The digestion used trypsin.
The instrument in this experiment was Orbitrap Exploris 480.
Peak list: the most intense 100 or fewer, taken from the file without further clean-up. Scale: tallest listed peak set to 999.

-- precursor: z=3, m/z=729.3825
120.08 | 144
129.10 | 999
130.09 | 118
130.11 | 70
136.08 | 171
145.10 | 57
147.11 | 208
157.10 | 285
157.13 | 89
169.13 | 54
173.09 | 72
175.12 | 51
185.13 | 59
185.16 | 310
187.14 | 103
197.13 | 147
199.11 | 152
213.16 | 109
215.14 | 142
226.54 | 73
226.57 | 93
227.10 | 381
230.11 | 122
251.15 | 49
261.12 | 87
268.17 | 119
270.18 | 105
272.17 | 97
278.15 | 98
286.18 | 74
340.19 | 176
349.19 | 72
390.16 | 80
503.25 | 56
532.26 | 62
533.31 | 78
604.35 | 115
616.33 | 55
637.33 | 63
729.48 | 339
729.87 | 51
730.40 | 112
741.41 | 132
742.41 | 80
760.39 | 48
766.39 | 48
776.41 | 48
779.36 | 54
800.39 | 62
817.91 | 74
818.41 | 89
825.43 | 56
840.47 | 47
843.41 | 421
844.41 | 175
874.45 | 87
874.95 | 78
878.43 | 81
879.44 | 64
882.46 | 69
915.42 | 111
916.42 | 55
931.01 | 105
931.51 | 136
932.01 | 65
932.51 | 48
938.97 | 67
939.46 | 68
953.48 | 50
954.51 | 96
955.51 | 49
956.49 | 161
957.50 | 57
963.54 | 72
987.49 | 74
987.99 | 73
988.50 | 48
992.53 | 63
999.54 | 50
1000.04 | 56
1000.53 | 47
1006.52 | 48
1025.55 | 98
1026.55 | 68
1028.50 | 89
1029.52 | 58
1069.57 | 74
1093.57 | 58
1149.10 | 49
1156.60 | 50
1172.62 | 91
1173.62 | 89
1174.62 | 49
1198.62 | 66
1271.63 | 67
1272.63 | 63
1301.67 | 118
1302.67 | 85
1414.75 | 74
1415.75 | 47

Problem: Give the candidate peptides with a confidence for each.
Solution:
1. VLPEISYIDKLDYTQNFK, almost certain, 99%

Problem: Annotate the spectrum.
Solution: 120.08 -> Imm-F; 129.10 -> y(1)-H2O+; 130.09 -> y(1)-NH3+; 130.11 -> y(1)-H2O+ isotope; 136.08 -> Imm-Y; 147.11 -> y(1)+; 185.16 -> a(2)+; 213.16 -> b(2)+; 340.19 -> internal LPE; 637.33 -> y(5)+; 800.39 -> y(6)+; 817.91 -> y(13)++; 818.41 -> y(13)++ isotope; 874.45 -> y(14)++; 874.95 -> y(14)++ isotope; 915.42 -> y(7)+; 916.42 -> y(7)+ isotope; 938.97 -> y(15)++; 939.46 -> y(15)++ isotope; 987.49 -> y(16)++; 987.99 -> y(16)++ isotope; 988.50 -> y(16)++ 2nd isotope; 1028.50 -> y(8)+; 1093.57 -> p++; 1156.60 -> y(9)+; 1271.63 -> y(10)+; 1272.63 -> y(10)+ isotope

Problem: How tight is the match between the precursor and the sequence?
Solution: m/z calculated: 729.3842. Resulting error: -2.3 ppm.